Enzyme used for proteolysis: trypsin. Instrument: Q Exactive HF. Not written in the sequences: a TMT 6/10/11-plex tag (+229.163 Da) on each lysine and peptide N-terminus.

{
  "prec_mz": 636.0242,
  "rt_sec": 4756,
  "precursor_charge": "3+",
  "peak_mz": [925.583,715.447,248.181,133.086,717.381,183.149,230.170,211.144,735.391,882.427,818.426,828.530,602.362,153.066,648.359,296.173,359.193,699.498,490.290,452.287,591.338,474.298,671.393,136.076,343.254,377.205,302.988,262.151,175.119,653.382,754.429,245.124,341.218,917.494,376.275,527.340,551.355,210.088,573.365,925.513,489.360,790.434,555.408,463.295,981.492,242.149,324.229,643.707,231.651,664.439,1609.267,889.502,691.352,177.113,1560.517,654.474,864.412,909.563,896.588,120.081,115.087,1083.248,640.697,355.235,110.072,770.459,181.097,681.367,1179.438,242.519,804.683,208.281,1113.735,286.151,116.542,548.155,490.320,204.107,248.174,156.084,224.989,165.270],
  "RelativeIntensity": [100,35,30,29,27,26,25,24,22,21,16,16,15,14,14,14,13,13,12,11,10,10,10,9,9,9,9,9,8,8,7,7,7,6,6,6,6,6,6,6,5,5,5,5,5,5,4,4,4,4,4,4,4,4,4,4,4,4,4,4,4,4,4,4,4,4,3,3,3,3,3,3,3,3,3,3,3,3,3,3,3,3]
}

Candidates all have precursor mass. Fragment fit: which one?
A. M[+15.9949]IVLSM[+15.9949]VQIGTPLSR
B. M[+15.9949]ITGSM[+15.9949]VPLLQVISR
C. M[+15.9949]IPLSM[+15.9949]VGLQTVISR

Choice B, M[+15.9949]ITGSM[+15.9949]VPLLQVISR.

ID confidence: secure
Assigned peaks:
175.119  y1+
183.149  int(PL-CO)
211.144  int(PL)
230.170  whole tag
242.149  int(LQ)
245.124  y2-NH3+
262.151  y2+
324.229  int(PLL)
341.218  int(LQV)
355.235  int(LLQ)
359.193  int(ITGS)
377.205  b1+
452.287  int(PLLQ)
463.295  y8++
474.298  y4+
490.290  b2+
527.340  b3-CH4SO+
551.355  int(PLLQV)
591.338  b3+
602.362  y5+
648.359  b4+
664.439  int(PLLQVI)
671.393  b5-CH4SO+
715.447  y6+
717.381  b5-H2O+
735.391  b5+
818.426  b6-CH4SO+
828.530  y7+
864.412  b6-H2O+
882.427  b6+
917.494  b7-CH4SO+
925.583  y8+
981.492  b7+